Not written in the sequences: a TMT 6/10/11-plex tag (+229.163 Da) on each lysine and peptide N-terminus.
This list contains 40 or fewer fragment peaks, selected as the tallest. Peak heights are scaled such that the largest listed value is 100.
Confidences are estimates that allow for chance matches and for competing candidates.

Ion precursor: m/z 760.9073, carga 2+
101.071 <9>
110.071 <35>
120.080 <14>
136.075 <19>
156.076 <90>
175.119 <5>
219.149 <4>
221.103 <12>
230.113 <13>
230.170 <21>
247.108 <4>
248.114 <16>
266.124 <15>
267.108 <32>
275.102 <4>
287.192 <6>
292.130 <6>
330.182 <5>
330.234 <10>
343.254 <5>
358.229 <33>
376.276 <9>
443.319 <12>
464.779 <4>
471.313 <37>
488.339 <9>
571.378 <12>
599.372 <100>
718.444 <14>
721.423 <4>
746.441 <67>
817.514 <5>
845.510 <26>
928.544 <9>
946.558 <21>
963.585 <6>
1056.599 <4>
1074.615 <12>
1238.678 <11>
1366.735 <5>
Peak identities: 156.076 -> y1, 287.192 -> b1, 358.229 -> b2, 471.313 -> b3, 599.372 -> b4, 746.441 -> b5, 845.510 -> b6, 946.558 -> b7, 1074.615 -> b8, 266.124 -> y2-H2O, 267.108 -> y2-NH3, 928.544 -> b7-H2O, 1056.599 -> b8-H2O, 330.234 -> a2, 443.319 -> a3, 571.378 -> a4, 718.444 -> a5, 817.514 -> a6, 230.113 -> internal TQ, 292.130 -> internal QY, 101.071 -> imm Q, 110.071 -> imm H, 120.080 -> imm F, 136.075 -> imm Y, 230.170 -> cleaved tag
Sequence: GAIQFVTQYQH
Reliability: very strong
Other candidates: nothing close
Modified residues: only the fixed ones | Molecular formula: C67[13C]4H106N17[15N]O19 | Calculated monoisotopic mass: 1519.7986 Da | Error: +0.9 ppm | Cleavages seen: 9 of 10 | Measured neutral mass: 1519.800 Da | Order not shown by the fragments: Y9-Q10

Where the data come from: The sample was obtained from Canis lupus familiaris. Recorded for this sample: strain: MDCK-II. The peptides come from proteins digested with trypsin. The mass spectrometer was Orbitrap Fusion Lumos.